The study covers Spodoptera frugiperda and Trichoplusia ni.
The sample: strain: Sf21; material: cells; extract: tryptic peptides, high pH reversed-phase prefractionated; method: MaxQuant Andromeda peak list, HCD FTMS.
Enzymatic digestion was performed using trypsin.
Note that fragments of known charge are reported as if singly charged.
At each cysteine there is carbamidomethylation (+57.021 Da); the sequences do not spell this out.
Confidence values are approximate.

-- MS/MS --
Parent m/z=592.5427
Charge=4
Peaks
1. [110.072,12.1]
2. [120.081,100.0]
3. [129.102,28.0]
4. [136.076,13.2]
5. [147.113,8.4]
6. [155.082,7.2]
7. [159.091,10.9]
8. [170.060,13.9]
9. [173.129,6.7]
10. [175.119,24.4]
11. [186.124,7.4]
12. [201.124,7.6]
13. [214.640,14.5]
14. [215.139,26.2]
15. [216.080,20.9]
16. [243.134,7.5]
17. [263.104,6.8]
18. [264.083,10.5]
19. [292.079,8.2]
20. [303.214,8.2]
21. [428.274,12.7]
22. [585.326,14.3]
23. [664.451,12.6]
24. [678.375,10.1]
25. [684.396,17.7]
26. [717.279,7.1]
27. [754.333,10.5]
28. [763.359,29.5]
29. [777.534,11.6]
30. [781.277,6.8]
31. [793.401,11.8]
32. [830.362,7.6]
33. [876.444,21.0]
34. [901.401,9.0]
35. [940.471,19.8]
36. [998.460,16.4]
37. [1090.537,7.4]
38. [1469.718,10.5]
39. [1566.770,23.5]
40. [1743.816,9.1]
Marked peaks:
y1	147.113
y2	303.214
y6	763.359
y7	876.444
y9	1090.537
b5	585.326
b6	684.396
y1-H2O	129.102
imm F	120.081
Peptide candidates:
- KLVDEVFNNAM(ox)DVLSEEDRK, probability 0.90
Mass error: -0.3 ppm
Explained intensity: 38%
Bond coverage: 7 of 19
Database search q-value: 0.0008
Protein: Exosome RNA helicase MTR4 (LOC126911517, A0A2H1V9T2)
Position in protein: 404-423
Observed mass: 2366.142 Da
Order taken from the database: K1-E5, F7-M11, D12-V13, S15-D18